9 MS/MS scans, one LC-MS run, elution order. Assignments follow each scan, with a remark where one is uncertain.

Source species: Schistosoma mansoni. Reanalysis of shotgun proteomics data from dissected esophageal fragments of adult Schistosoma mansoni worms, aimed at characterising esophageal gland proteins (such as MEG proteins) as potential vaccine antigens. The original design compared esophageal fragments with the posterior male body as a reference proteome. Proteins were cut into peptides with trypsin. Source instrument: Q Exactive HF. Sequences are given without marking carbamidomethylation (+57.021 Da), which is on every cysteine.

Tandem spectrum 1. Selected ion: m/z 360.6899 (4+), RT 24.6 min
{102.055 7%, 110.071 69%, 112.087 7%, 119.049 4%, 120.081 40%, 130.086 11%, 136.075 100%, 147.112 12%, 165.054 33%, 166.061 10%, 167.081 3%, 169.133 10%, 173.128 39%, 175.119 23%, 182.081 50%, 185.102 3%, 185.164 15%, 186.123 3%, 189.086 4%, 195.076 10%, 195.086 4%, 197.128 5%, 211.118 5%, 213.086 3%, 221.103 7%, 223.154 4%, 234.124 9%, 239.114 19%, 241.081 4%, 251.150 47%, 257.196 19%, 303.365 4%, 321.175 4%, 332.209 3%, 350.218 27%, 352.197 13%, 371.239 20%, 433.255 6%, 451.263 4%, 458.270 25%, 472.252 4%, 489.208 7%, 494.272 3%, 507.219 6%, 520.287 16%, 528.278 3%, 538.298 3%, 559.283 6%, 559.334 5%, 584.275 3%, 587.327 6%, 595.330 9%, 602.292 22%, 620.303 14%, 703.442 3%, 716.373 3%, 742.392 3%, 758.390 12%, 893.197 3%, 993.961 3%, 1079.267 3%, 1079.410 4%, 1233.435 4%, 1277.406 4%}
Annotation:
102.055,a(1)
110.071,Imm-H
112.087,Imm-R-NH3
136.075,Imm-Y
175.119,y(1)
186.123,y(3) 2+
241.081,b(2)-H2O
371.239,y(3)
458.270,y(4)
595.330,y(5)
758.390,y(6)
Plausible peptides:
1. EEARPVYHSPVR (strong)
Chemical formula: C63H98N20O19
Calculated monoisotopic mass: 1438.7317 Da
Intensity explained: 34%
Organism: Schistosoma mansoni
Order not shown by the fragments: E1-V6, P10-V11

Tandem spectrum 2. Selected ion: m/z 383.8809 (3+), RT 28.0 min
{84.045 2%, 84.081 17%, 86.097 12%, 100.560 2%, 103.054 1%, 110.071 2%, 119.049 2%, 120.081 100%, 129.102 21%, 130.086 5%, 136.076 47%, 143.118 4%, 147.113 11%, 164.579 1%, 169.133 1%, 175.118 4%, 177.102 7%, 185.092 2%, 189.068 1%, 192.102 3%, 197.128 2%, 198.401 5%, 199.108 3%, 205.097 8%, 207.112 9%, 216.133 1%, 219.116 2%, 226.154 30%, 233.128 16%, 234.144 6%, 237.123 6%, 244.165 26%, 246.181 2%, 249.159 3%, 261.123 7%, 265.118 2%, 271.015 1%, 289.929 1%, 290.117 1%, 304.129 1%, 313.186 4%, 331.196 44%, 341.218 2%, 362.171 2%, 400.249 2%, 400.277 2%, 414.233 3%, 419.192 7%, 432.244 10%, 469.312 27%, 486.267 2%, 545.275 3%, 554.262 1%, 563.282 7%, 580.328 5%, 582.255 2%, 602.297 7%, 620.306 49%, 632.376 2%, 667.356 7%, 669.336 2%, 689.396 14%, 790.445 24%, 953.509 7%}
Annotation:
84.081,Imm-K-NH3
129.102,y(1)-H2O
130.086,y(1)-NH3
136.076,Imm-Y
147.113,y(1)
169.133,a(2)
197.128,b(2)
226.154,y(2)-H2O
244.165,y(2)
362.171,internal PYT
419.192,internal PYTG
469.312,y(4)
486.267,internal YPKP
582.255,internal PYTGY
632.376,y(5)
689.396,y(6)
790.445,y(7)
953.509,y(8)
Plausible peptides:
1. VPYTGYPKPK (very strong)
Chemical formula: C56H84N12O14
Calculated monoisotopic mass: 1148.6230 Da
Intensity explained: 40%
Order not shown by the fragments: V1-P2, P7-K8
Another precursor seems to contribute: FGMTPSK, charge 2, m/z 384.19; its peaks: b(2) 205.097, y(2) 234.144, y(3) 331.196, y(4) 432.244, y(5) 563.282, y(6) 620.306

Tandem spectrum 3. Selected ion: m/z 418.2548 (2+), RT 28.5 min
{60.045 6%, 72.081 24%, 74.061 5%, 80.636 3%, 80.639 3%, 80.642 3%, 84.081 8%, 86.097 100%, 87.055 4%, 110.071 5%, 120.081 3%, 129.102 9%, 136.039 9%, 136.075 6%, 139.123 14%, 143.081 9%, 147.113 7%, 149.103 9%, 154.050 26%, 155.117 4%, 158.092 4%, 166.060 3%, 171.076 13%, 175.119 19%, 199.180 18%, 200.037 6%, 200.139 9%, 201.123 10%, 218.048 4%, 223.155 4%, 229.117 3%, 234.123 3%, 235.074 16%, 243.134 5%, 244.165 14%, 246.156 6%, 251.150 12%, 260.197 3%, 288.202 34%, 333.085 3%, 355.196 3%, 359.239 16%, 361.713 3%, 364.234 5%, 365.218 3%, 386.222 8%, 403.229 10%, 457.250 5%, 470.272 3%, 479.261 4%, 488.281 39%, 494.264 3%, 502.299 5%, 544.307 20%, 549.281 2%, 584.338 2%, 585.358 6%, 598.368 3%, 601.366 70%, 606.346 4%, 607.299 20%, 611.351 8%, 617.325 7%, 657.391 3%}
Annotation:
72.081,Imm-V
84.081,Imm-K-NH3
86.097,Imm-L/I
110.071,Imm-H
129.102,y(1)-H2O
147.113,y(1)
223.155,a(2)
244.165,y(2)
251.150,b(2)
355.196,y(3)-H2O
361.713,y(6) 2+
364.234,b(3)
479.261,internal HLVE
585.358,y(5)
Plausible peptides:
1. LHLVEPK (strong)
Chemical formula: C39H66N10O10
Calculated monoisotopic mass: 834.4963 Da
Intensity explained: 29%
Organism: Schistosoma mansoni
Order not shown by the fragments: V4-E5

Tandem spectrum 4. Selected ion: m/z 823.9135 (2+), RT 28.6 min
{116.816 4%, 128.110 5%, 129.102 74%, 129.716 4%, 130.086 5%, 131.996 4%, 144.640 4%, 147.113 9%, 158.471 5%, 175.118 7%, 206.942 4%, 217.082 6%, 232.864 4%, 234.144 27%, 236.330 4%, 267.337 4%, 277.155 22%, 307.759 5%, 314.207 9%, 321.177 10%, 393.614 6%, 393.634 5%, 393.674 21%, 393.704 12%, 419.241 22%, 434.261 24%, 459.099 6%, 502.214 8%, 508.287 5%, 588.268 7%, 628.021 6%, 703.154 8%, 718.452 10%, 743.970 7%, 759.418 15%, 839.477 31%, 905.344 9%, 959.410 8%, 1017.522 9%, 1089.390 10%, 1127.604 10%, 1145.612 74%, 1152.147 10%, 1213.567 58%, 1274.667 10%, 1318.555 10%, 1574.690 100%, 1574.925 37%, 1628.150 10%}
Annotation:
129.102,y(1)-H2O
130.086,y(1)-NH3
147.113,y(1)
217.082,a(2)
234.144,y(2)
321.177,y(3)
434.261,y(4)
502.214,b(4)
1127.604,y(10)-H2O
1145.612,y(10)
1213.567,b(10)
1274.667,y(11)
Plausible peptides:
1. DEKEPLRETDLSSK (strong)
Chemical formula: C68H115N19O28
Calculated monoisotopic mass: 1645.8159 Da
Intensity explained: 42%
Order not shown by the fragments: D1-K3, P5-D10

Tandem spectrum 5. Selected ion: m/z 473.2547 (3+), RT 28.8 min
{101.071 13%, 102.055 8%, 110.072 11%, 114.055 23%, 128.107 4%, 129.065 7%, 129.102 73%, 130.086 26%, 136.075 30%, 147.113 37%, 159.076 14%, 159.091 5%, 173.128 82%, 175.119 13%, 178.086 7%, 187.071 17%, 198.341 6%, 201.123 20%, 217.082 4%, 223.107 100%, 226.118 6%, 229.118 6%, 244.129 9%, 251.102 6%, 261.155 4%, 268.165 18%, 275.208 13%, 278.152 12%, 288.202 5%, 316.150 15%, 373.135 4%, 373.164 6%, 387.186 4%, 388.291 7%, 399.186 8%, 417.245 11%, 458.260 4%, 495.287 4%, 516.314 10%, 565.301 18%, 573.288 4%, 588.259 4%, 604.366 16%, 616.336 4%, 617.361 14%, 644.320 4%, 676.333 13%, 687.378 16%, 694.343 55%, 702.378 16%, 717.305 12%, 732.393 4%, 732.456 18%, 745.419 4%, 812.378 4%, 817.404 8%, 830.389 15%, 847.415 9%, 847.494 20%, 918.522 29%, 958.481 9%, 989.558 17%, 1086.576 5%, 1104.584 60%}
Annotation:
102.055,Imm-E
114.055,b(1)
129.102,y(1)-H2O
130.086,y(1)-NH3
147.113,y(1)
275.208,y(2)
316.150,internal SID
373.135,internal DAAD
387.186,internal SIDA
388.291,y(3)
399.186,b(8)-NH3 2+
458.260,internal KSEI
495.287,y(9) 2+
604.366,y(5)
732.456,y(6)
847.494,y(7)
918.522,y(8)
989.558,y(9)
1086.576,y(10)-H2O
1104.584,y(10)
Plausible peptides:
1. [Acetyl]-ASIDAADKSEIKK (very strong)
Chemical formula: C60H104N16O23
Calculated monoisotopic mass: 1416.7460 Da
Intensity explained: 38%
Organism: Schistosoma mansoni
Order not shown by the fragments: S2-I3, S9-E10

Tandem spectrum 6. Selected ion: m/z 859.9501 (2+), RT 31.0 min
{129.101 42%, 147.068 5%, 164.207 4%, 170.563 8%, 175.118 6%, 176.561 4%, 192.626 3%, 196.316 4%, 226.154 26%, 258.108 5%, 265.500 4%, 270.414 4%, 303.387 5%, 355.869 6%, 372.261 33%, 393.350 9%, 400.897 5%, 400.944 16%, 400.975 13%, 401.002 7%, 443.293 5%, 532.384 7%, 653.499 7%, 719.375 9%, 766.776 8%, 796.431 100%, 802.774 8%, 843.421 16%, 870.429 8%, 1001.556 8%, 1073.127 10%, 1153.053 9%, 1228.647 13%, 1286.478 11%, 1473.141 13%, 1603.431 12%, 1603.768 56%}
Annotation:
129.101,y(1)-H2O
372.261,y(3)
719.375,b(6)
870.429,y(7)-NH3
1228.647,y(10)
Plausible peptides:
1. KAYQEVLQEEEPKK (weak)

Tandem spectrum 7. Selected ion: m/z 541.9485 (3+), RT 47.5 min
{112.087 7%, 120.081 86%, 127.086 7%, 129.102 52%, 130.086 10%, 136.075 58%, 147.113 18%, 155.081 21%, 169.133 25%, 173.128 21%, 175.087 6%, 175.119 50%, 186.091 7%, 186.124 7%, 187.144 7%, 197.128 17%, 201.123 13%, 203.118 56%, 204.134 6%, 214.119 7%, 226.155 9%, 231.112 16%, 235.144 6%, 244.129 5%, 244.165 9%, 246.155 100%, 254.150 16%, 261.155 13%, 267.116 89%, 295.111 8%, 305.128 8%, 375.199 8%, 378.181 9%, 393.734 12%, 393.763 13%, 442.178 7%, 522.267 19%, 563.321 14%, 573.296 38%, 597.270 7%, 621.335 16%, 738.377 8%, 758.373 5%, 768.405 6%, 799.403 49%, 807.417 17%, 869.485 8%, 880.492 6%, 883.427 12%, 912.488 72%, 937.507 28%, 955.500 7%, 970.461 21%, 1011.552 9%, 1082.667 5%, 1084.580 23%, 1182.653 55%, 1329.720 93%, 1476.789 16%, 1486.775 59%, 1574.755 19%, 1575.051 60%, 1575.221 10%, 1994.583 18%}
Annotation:
112.087,Imm-R-NH3
120.081,Imm-F
127.086,internal GP-CO
155.081,internal GP
169.133,internal PV-CO
173.128,internal IS-CO
175.119,y(1)
197.128,internal PV
201.123,internal IS
231.112,b(2)-CH4SO
246.155,y(2)
254.150,internal GPV
267.116,a(2)
295.111,b(2)
375.199,y(3)
378.181,b(3)-CH4SO
442.178,b(3)
563.321,y(10) 2+
573.296,y(5)
799.403,y(7)-NH3
912.488,y(8)-NH3
1011.552,y(9)-NH3
1182.653,y(11)
1329.720,y(12)
1476.789,y(13)
Plausible peptides:
1. M[Oxidation]FFGPVISRPTEAR (very strong)
Chemical formula: C73H114N20O20S
Calculated monoisotopic mass: 1622.8239 Da
Intensity explained: 56%
Organism: Schistosoma mansoni
Order not shown by the fragments: P5-R9, P10-T11

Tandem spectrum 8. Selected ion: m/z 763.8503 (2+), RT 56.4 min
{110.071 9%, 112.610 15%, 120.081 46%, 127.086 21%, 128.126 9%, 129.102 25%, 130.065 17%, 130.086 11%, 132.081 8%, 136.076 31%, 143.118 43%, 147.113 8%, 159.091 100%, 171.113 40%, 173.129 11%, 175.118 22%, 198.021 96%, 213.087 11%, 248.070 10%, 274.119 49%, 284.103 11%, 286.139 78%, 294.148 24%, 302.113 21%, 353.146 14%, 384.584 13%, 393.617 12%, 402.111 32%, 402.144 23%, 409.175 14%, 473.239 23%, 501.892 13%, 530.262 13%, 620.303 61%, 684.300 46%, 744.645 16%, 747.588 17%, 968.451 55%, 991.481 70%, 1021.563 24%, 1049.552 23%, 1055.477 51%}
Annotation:
120.081,Imm-F
129.102,y(1)-H2O
130.086,y(1)-NH3
143.118,a(2)
147.113,y(1)
159.091,Imm-W
171.113,b(2)
274.119,internal WS
286.139,b(3)
294.148,y(2)
302.113,internal DW
409.175,y(3)
620.303,y(5)-CH4SO
684.300,y(5)
968.451,y(8)
991.481,y(9)-CH4SO
1055.477,y(9)
Plausible peptides:
1. VADWSGNIFQDM[Oxidation]K (very strong)
Chemical formula: C67H99N17O22S
Calculated monoisotopic mass: 1525.6871 Da
Intensity explained: 60%
Organism: Schistosoma mansoni
Order not shown by the fragments: V1-A2, G6-I8, F9-Q10

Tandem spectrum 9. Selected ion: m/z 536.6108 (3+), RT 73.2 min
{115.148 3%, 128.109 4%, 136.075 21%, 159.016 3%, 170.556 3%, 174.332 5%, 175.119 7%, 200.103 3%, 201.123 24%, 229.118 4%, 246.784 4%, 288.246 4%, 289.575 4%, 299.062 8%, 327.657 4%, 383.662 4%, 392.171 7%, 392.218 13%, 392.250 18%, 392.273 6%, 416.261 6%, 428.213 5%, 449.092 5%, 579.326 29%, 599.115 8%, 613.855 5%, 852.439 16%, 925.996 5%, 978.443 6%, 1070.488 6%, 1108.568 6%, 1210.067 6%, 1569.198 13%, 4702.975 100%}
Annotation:
136.075,Imm-Y
175.119,y(1)
201.123,a(2)
229.118,b(2)
416.261,y(4)
428.213,b(4)
579.326,y(5)
852.439,y(7)
Plausible peptides:
1. DIAQVTQCIYALGR (weak)
2. DIAQVTQCLYALGR (weak)
These differ only by I and L, which have the same mass.